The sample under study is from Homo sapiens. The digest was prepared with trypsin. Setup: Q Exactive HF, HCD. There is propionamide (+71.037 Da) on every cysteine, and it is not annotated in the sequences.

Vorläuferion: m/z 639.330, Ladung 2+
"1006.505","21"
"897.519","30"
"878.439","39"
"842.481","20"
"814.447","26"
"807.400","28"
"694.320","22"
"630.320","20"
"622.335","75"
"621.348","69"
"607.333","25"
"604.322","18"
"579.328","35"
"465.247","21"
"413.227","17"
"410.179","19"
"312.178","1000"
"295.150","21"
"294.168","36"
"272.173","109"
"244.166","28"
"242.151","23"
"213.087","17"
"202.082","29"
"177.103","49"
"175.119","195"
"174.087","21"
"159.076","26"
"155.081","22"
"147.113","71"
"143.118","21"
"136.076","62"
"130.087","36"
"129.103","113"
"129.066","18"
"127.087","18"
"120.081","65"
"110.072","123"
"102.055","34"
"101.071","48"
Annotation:
imm Q 101.071
imm E 102.055
y1-H2O+ 129.103
y1-NH3+ 130.087
y1+ 147.113
b2+ 159.076
a3+ 244.166
p-CH4SO++ 607.333
p-H2O++ 630.320
y5+ 694.320
y6+ 807.400
y7-CH4SO+ 814.447
y7+ 878.439
y8+ 1006.505
Putative peptide: SALQALEM(+15.99)DRK, very likely, 90%
Bonds covered: 6 of 10 | Protein's organism: Homo sapiens | Neutral mass: 1276.645 Da | Stretches of unproven order: S1-A2, E7-R10